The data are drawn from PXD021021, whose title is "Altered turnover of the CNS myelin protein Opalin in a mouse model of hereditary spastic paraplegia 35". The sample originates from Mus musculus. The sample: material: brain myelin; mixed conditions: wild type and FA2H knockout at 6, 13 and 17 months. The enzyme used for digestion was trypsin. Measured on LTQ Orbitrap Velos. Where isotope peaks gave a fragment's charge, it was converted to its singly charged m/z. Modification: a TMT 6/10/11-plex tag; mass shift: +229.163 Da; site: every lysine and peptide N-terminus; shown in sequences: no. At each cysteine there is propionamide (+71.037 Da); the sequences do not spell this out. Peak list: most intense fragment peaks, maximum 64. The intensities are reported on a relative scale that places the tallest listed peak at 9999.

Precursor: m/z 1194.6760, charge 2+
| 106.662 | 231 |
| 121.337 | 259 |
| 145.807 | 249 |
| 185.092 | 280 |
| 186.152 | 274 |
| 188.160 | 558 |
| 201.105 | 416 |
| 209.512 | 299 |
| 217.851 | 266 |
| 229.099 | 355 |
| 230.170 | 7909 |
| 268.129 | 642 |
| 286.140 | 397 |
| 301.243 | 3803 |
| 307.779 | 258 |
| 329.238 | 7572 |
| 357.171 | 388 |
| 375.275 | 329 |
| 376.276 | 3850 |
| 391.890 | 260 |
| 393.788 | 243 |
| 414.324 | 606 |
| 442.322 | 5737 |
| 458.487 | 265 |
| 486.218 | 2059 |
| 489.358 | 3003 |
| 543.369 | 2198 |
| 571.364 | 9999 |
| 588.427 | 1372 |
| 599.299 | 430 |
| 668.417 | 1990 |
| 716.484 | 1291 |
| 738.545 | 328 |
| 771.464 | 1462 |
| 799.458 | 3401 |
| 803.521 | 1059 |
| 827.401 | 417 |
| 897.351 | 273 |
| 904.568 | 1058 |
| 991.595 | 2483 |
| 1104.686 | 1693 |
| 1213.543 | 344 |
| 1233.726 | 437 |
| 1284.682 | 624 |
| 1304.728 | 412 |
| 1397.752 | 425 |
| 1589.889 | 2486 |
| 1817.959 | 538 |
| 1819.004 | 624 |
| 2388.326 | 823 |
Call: VLEPMPSTAEISTSGAVLK
ID confidence: confident, 99%
Elemental formula: C100[13C]8H184N22[15N]2O33S
Calculated mass: 2387.3387 Da
Matched intensity: 90%
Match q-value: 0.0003
Organism: Mus musculus
Fragment assignments: 571.36 b3; 230.17 whole tag; 329.24 b1; 442.32 b2; 376.28 y1; 301.24 a1; 799.46 b5; 489.36 y2; 1589.89 y14; 991.60 y8; 543.37 a3; 486.22 int(PSTAE); 668.42 b4; 1104.69 y9; 771.46 a5; 588.43 y3; 716.48 y5; 803.52 y6; 904.57 y7; 268.13 int(PST-H2O); 1284.68 b10; 414.32 a2; 1233.73 y10; 599.30 int(PSTAEI); 1397.75 b11; 201.11 int(PM-CO); 286.14 int(PST); 229.10 int(PM); 185.09 int(PS)